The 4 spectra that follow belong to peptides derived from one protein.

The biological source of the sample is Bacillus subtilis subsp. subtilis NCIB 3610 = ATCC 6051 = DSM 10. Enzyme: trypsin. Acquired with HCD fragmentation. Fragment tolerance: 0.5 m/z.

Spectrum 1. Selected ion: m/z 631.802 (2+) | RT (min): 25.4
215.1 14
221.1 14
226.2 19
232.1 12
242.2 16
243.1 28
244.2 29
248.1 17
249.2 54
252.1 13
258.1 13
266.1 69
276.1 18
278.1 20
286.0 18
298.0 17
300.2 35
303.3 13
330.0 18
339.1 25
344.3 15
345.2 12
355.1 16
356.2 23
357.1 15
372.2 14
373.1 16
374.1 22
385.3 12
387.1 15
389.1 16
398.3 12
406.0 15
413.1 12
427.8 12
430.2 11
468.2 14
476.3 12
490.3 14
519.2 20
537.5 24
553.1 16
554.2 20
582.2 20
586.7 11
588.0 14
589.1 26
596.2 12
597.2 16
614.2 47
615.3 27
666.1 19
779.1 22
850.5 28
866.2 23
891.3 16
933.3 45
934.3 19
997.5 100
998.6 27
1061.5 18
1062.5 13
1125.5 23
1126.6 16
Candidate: HQM[Oxidation]ALEYAAGR (high)
Peaks accounted for:
mz,ion
997.5,y9
266.1,b2
249.2,b2-NH3
850.5,y8
998.6,y9 M+1
1125.5,y10
356.2,y4-H2O
374.1,y4
666.1,y6
286.0,y3-NH3
248.1,b2-H2O
597.2,b5
1126.6,y10 M+1
303.3,y3
413.1,b3
232.1,y2

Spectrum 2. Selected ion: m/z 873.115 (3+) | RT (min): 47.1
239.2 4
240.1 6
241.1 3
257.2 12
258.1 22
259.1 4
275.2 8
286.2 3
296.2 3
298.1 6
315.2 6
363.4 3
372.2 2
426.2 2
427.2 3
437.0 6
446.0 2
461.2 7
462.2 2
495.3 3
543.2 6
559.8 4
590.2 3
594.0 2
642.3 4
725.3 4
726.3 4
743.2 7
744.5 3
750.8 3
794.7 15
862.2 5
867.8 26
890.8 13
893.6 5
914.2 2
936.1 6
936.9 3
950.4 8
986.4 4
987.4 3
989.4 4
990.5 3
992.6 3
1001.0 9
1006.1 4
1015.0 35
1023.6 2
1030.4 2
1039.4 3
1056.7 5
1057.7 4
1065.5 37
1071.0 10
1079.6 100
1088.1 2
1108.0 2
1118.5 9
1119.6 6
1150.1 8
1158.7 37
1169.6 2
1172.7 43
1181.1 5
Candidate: REGAEVTFVELAERPTIEEWQK (high)
Peaks accounted for:
mz,ion
1015.0,b18^2
258.1,a2 or y2-NH3
794.7,b14^2
257.2,y2-H2O
1118.5,b10
275.2,y2
461.2,y3
543.2,b5
1119.6,b10 M+1
315.2,a3
893.6,b16^2
642.3,b6
725.3,b7-H2O
559.8,b10^2
989.4,b9
286.2,b2
590.2,y4
1030.4,y8
462.2,y3 M+1
1169.6,y9-NH3

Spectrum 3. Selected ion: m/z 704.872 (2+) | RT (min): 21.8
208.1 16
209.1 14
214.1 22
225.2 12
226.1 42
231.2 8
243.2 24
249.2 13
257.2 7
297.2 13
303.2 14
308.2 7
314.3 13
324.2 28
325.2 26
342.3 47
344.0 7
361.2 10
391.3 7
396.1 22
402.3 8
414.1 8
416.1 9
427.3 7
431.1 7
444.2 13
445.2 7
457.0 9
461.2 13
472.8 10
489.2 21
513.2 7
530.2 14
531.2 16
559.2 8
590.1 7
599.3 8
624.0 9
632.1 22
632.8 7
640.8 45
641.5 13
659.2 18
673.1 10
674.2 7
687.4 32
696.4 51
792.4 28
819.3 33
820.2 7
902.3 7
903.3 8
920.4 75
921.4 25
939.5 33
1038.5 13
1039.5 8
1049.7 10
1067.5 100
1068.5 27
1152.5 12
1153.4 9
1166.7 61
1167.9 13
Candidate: KNVFTC[Carbamidomethyl]ENIRK (high)
Peaks accounted for:
mz,ion
1067.5,y8
920.4,y7
1166.7,y9
342.3,b3
640.8,y10^2
226.1,b2-NH3
819.3,y6
324.2,b3-H2O
1068.5,y8 M+1
921.4,y7 M+1
243.2,b2
489.2,b4
659.2,y5
530.2,y4
303.2,y2
314.3,a3
1167.9,y9 M+1
461.2,a4
225.2,b2-H2O
416.1,y3
903.3,y7-NH3
820.2,y6 M+1
513.2,y4-NH3
902.3,y7-H2O
590.1,b5

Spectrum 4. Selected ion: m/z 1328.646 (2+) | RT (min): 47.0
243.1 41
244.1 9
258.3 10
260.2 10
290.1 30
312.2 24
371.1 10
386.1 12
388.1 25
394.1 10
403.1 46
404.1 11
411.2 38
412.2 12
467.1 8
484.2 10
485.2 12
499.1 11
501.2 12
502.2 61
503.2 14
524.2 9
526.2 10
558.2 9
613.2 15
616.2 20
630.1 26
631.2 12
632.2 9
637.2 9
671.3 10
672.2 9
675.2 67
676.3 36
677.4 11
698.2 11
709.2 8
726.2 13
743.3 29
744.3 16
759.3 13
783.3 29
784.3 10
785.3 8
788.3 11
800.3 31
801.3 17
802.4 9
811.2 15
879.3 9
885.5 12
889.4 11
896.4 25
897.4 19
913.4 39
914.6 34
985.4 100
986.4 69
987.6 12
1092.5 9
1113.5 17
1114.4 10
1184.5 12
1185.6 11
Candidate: NQC[Carbamidomethyl]VQLGIPVVYTAQPGSQNPDDR (high)
Peaks accounted for:
mz,ion
985.4,y9
986.4,y9 M+1
502.2,y4 or b4
403.1,b3
243.1,b2
913.4,b8
800.3,b7
290.1,y2
743.3,b6
783.3,b7-NH3
630.1,b5
896.4,b8-NH3
388.1,y3-NH3
616.2,y5
897.4,b8-NH3 M+1
801.3,b7 M+1
1113.5,y10
744.3,y6
613.2,b5-NH3
726.2,b6-NH3 or y6-H2O
485.2,b4-NH3 or y4-NH3
386.1,b3-NH3
631.2,b5 M+1
1184.5,y11
404.1,b3 M+1
1185.6,y11 M+1
484.2,b4-H2O or y4-H2O
1114.4,y10 M+1
784.3,b7-NH3 M+1
1092.5,b10-NH3

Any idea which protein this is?
Isochorismatase (dhbB, P45743).

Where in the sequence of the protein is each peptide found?
NQCVQLGIPVVYTAQPGSQNPDDR (65-88), HQMALEYAAGR (186-196), KNVFTCENIRK (227-237), REGAEVTFVELAERPTIEEWQK (275-296).

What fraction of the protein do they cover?
Sequence coverage: 68/312 residues, 22%.